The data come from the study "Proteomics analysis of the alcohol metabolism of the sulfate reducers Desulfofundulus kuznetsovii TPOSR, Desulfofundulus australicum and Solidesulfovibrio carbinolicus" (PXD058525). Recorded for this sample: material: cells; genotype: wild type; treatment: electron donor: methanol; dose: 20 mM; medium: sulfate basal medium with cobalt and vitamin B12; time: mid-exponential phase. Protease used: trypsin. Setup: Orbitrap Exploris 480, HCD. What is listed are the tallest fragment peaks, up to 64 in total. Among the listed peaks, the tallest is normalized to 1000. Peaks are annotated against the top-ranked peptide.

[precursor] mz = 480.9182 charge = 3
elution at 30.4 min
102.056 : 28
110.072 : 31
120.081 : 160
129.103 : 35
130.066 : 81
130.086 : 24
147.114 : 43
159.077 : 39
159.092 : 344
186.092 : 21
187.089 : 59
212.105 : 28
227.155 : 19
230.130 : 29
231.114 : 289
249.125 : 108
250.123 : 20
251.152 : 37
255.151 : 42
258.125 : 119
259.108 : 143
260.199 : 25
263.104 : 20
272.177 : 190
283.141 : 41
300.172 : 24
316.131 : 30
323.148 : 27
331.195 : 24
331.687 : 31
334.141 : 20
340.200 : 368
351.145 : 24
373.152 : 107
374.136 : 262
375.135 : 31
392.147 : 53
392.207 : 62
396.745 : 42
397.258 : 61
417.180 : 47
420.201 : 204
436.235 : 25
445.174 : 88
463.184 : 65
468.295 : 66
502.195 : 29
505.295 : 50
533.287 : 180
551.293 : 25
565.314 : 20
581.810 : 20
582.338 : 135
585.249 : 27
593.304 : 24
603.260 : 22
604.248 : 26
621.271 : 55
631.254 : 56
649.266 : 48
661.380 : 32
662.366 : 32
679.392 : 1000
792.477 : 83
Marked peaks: 147.114 -> y1 +K; 260.199 -> y2 +I; 397.258 -> y3 +H; 468.295 -> y4 +A; 582.338 -> y5 +N; 679.392 -> y6 +P; 340.200 -> y6++; 792.477 -> y7 +I; 396.745 -> y7++; 392.147 -> b3 +EFD; 463.184 -> b4 +A; 649.266 -> b5 +W; 129.103 -> y1-H2O; 130.086 -> y1-NH3; 565.314 -> y5-NH3; 662.366 -> y6-NH3; 331.687 -> y6-NH3++; 259.108 -> b2-H2O; 374.136 -> b3-H2O; 445.174 -> b4-H2O; 631.254 -> b5-H2O; 102.056 -> a1; 249.125 -> a2; 621.271 -> a5; 212.105 -> int PN; 230.130 -> int AW-CO; 251.152 -> int HI; 258.125 -> int AW; 263.104 -> int FD; 272.177 -> int WI-CO; 283.141 -> int PNA; 300.172 -> int WI; 323.148 -> int NAH; 334.141 -> int FDA; 373.152 -> int DAW; 420.201 -> int PNAH; 436.235 -> int NAHI; 533.287 -> int PNAHI; 110.072 -> H immonium; 120.081 -> F immonium; 159.092 -> W immonium
Sequence: EFDAWIPNAHIK
P(correct): 99%
Elemental formula: C68H97N17O18 | Explained intensity: 81% | Backbone bonds with an ion: 9 of 11 | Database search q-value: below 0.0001 | Protein match: Transaldolase (C3Y92_19340, A0A4P6HR27) | Location: 102-113 | Order taken from the database: E1-D3